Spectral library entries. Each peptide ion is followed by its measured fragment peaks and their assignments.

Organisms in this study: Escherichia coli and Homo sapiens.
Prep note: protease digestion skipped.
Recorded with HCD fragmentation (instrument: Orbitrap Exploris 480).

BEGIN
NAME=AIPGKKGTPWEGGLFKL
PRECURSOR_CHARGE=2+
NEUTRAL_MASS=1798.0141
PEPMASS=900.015
110.071(0.26)
120.081(0.38) immonium F
129.103(0.71)
130.065(0.07)
134.994(0.04)
136.076(0.85)
147.113(0.04)
155.082(0.05)
157.134(0.21) a2
159.092(0.14) immonium W
167.020(0.06)
185.129(0.06) b2
186.124(0.11)
204.135(0.08)
216.135(0.06)
219.152(0.08)
221.129(0.06)
226.120(0.05)
228.136(0.04) int. GGL
240.135(0.04)
247.145(0.04)
260.197(0.14) y2
276.171(0.10)
283.143(0.05)
283.177(0.26) int. PGK
301.188(0.28)
311.139(0.04)
332.109(0.07)
342.094(0.06)
360.104(0.10)
388.220(0.09)
407.267(0.06) y3
411.273(0.09) int. PGKK
505.156(0.16)
523.168(0.11)
569.342(0.10) int. PGKKGT
604.826(0.10)
634.396(0.07) y6
670.241(0.07)
678.361(0.13)
730.919(0.04) y13++
742.409(0.16)
751.418(0.05)
798.949(0.11) y15-H2O++
807.955(1.00) y15++
812.428(0.04)
834.467(0.05) b16++
852.472(0.04)
879.438(0.05)
890.998(0.04)
915.488(0.07)
916.480(0.04)
933.479(0.04)
951.023(0.06)
981.520(0.06)
998.499(0.04)
1046.566(0.15) y9
1066.534(0.05)
1123.563(0.04)
1204.637(0.11) y11
1208.644(0.07)
1332.732(0.08) y12
1355.712(0.07)
1614.900(0.06) y15
END
How sure: 99%

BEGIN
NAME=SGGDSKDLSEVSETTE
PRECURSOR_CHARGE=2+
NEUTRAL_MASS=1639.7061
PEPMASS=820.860
110.071(0.08)
129.102(0.26)
148.061(0.38) y1
175.108(0.15) int. TT-CO
185.092(0.29) int. TT-H2O
189.088(0.07) int. SE-CO
195.077(0.07)
199.072(0.11) int. SE-H2O
203.103(0.50) int. TT
213.086(0.08)
217.082(0.33) int. SE
230.114(0.07)
231.097(0.25) y2-H2O
249.108(1.00) y2
288.119(0.11)
300.119(0.34) int. SET-H2O
314.134(0.28)
317.109(0.13) b4
318.129(0.20) int. SET
332.146(0.20) y3-H2O
341.218(0.10)
350.156(0.36) y3
401.166(0.17)
404.138(0.09) b5
479.709(0.09) b10-H2O++
488.717(0.13) b10++
514.221(0.09) b6-H2O
524.255(0.10)
530.209(0.11)
532.236(0.14) b6
538.249(0.12) b11++
548.219(0.14) y5-H2O
566.228(0.11) y5
572.761(0.14) b12-H2O++
581.764(0.13) b12++
629.259(0.11) b7-H2O
637.282(0.07) b13-H2O++
647.265(0.24) b7
672.358(0.07)
687.808(0.07) b14-H2O++
732.354(0.07) a8
738.326(0.26) b15-H2O++
742.337(0.08) b8-H2O
759.392(0.08)
760.348(0.44) b8
802.845(0.19)
804.400(0.08)
812.930(0.08)
814.513(0.12)
814.832(0.08)
829.371(0.09) b9-H2O
847.380(0.27) b9
958.409(0.19) b10-H2O
976.422(0.90) b10
1047.500(0.07) a11
1057.478(0.27) b11-H2O
1075.490(0.95) b11
1144.529(0.25)
1162.525(0.23) b12
1273.553(0.18) b13-H2O
1291.565(0.38) b13
1374.591(0.12) b14-H2O
1392.622(0.15) b14
1393.601(0.08)
END
How sure: 99%

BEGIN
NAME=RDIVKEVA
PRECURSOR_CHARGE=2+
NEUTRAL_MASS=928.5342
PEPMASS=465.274
110.071(0.32)
115.087(0.03)
120.081(0.18)
129.102(0.60)
129.114(0.03) a1
136.075(0.08)
156.077(0.03)
183.113(0.17)
183.150(0.05)
189.123(0.41) y2
195.113(0.16)
201.123(0.25) int. DI-CO
211.107(0.07)
212.141(0.06)
213.123(0.03)
229.120(0.13) int. DI
231.097(0.28)
240.135(0.10) int. KE-H2O
258.146(0.03) int. KE
272.136(0.09) b2
285.001(0.06)
300.157(0.04) y3-H2O
336.069(0.03)
339.205(0.04)
347.223(0.05)
353.699(0.05)
356.230(0.05)
357.219(0.22)
362.211(0.71) b6-H2O++
371.216(0.82) b6++
384.237(0.04)
385.219(0.18) b3
397.748(0.06)
398.241(0.09)
398.736(0.05)
405.228(0.03)
406.753(0.65)
406.820(0.03)
420.073(0.06)
420.750(0.66) b7++
421.080(0.08)
426.739(0.03)
429.755(0.10)
442.272(0.07)
446.265(0.05) y4
451.228(0.04)
456.293(0.26) a4
456.762(0.05) precursor-NH3++
484.288(1.00) b4
501.315(0.35)
514.294(0.05)
542.283(0.07)
543.305(0.04)
571.307(0.06)
588.333(0.05)
595.365(0.07)
596.382(0.05)
612.384(0.86) b5
682.373(0.07)
699.396(0.28)
713.434(0.22) a6
715.417(0.07)
723.418(0.16) b6-H2O
741.426(0.77) b6
END
How sure: 99%